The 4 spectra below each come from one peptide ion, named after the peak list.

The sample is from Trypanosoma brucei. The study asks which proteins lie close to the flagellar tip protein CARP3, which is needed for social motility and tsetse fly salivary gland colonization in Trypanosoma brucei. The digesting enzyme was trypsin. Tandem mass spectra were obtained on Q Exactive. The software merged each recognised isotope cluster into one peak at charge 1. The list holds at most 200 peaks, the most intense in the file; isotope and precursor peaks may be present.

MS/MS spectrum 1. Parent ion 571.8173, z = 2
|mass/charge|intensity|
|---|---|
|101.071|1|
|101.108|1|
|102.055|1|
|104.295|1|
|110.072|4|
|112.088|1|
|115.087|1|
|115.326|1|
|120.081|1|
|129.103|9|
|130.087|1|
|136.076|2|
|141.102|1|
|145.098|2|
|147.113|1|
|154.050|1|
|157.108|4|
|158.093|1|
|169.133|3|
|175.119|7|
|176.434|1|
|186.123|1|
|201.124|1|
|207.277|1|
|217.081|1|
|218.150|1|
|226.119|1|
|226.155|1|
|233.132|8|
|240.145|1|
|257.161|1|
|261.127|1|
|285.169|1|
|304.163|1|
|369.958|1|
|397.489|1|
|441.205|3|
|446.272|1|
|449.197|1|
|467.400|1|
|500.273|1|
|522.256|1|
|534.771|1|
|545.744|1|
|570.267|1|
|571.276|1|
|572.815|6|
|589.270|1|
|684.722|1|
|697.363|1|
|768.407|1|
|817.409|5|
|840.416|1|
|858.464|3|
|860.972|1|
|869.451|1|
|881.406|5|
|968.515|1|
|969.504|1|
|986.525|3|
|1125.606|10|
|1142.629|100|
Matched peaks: {"101.071": "Q immonium", "102.055": "E immonium", "112.088": "R-NH3 immonium", "157.108": "y1-H2O+", "158.093": "y1-NH3+", "175.119": "y1+", "257.161": "y2-NH3+", "285.169": "b2+", "446.272": "y4+", "697.363": "b6+", "858.464": "y8+", "869.451": "b8+", "968.515": "b9+", "969.504": "y9-NH3+", "986.525": "y9+", "1142.629": "p+"}
Candidate: RQPVSEATVR (0.90)

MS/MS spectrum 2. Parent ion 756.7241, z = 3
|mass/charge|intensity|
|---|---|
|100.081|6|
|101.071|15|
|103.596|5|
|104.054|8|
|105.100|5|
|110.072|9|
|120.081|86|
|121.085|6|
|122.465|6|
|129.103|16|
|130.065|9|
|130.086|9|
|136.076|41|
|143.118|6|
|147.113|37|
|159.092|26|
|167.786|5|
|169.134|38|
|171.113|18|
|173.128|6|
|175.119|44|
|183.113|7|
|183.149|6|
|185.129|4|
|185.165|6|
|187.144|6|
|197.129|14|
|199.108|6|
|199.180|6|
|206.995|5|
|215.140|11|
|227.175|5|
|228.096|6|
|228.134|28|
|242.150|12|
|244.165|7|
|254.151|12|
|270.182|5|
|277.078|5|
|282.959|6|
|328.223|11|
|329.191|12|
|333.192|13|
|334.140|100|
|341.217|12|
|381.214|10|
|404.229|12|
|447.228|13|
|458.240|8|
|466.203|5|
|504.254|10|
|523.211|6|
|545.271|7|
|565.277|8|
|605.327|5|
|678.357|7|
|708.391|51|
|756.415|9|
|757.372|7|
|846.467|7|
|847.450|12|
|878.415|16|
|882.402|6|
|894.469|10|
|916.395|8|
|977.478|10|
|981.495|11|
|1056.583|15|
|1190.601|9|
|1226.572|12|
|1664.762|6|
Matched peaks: {"101.071": "Q immonium", "104.054": "M immonium", "120.081": "F immonium", "121.085": "F immonium M+1", "129.103": "a2+", "130.086": "y1-NH3+", "136.076": "Y immonium", "147.113": "y1+", "199.108": "y3++", "242.150": "internal GIA", "254.151": "internal PVG", "270.182": "b3+", "341.217": "b4+", "708.391": "y6+", "846.467": "b8+", "894.469": "y8+", "981.495": "y9+", "1226.572": "y12+"}
Candidate: VGIAVMFQPVGSTSGEPTLSYK (0.90)

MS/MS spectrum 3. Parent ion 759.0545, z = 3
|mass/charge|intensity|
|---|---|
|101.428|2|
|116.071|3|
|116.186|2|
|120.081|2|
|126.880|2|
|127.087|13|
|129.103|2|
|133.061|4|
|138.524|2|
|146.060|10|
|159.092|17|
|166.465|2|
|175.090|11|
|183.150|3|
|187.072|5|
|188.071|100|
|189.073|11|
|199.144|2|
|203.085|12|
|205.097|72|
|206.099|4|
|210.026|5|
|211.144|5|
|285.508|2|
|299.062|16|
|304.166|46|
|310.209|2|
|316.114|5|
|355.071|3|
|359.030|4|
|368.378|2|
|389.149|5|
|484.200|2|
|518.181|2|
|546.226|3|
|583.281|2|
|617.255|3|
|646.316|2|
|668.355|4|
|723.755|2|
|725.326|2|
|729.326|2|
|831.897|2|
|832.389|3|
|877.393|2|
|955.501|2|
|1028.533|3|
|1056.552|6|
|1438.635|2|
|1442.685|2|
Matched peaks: {"159.092": "W immonium", "175.090": "a2+", "183.150": "internal PL-CO", "187.072": "internal GE", "199.144": "internal VV", "203.085": "b2+", "205.097": "y1+", "206.099": "y1+ M+1", "211.144": "internal PL", "304.166": "y2+", "316.114": "internal GEE", "389.149": "b4+", "617.255": "b6+", "831.897": "b16++", "1028.533": "y19-NH3++"}
Candidate: AMGEEVSVITSTVDKDPLVVW (0.90)

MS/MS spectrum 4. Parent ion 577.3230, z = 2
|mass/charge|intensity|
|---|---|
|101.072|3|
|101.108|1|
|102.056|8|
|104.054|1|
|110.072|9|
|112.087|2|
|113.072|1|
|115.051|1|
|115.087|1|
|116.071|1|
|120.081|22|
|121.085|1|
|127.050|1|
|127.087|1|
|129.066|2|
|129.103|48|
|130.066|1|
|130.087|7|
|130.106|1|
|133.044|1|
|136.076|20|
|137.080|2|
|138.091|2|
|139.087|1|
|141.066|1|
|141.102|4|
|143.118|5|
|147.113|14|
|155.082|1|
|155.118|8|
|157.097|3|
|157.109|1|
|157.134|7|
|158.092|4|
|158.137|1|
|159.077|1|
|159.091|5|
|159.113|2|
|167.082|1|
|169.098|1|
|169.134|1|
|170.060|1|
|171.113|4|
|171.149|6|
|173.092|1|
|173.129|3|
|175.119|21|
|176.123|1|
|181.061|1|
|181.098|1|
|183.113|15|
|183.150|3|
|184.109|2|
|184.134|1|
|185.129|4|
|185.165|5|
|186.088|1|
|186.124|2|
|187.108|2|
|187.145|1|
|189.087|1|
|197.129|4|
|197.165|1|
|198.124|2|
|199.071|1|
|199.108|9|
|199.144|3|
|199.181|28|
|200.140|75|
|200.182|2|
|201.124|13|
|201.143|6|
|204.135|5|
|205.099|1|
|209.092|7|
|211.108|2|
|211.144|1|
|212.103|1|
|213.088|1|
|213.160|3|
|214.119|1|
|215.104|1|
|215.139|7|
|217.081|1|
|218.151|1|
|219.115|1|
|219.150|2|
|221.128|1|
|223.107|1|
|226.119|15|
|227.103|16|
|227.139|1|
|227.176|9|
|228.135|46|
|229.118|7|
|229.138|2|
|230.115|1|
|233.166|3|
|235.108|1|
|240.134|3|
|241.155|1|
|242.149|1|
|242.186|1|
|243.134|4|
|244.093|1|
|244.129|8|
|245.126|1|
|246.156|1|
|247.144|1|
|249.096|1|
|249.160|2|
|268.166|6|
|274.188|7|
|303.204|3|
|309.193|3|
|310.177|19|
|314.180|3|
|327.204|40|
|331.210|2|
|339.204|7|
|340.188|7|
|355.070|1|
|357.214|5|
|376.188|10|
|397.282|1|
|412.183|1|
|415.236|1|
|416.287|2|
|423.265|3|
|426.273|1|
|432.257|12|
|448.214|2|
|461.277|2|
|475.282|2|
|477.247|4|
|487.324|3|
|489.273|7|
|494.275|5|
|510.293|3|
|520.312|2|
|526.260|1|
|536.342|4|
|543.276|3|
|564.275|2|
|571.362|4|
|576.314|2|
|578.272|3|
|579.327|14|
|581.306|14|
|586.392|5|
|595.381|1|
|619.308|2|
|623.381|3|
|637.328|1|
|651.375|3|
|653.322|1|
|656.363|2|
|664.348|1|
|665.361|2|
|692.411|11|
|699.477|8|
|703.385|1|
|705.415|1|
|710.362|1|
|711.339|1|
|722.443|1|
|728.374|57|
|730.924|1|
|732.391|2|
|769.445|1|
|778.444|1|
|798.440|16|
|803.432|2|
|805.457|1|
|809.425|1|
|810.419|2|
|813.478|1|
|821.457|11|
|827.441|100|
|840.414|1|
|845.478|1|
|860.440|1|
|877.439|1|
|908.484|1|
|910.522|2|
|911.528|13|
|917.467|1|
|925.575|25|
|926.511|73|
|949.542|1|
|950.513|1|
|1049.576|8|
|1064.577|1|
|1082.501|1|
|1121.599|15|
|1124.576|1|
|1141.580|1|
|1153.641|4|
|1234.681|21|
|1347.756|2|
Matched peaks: {"112.087": "R-NH3 immonium", "120.081": "F immonium", "121.085": "F immonium M+1", "129.103": "internal GV-CO", "130.106": "internal GV-CO M+1", "136.076": "Y immonium", "137.080": "Y immonium M+1", "157.097": "internal GV", "157.109": "y1-H2O+", "158.092": "y1-NH3+", "171.149": "internal VV-CO", "175.119": "y1+", "176.123": "y1+ M+1", "185.165": "internal LV-CO", "199.144": "internal VV", "200.140": "a2+", "201.143": "a2+ M+1", "211.108": "b2-NH3+", "213.160": "internal LV", "219.150": "internal VF-CO", "228.135": "b2+", "229.138": "b2+ M+1", "235.108": "internal FS", "247.144": "internal VF", "274.188": "y2+", "309.193": "b3-H2O+", "310.177": "b3-NH3+", "314.180": "y3-NH3+", "327.204": "b3+", "331.210": "y3+", "426.273": "b4+", "477.247": "y4-NH3+", "494.275": "y4+", "564.275": "y5-NH3+", "581.306": "y5+", "710.362": "y6-H2O+", "728.374": "y6+", "809.425": "y7-H2O+", "810.419": "y7-NH3+", "827.441": "y7+", "926.511": "y8+", "1153.641": "p+"}
Candidate: NLVVFSYGVR (0.99)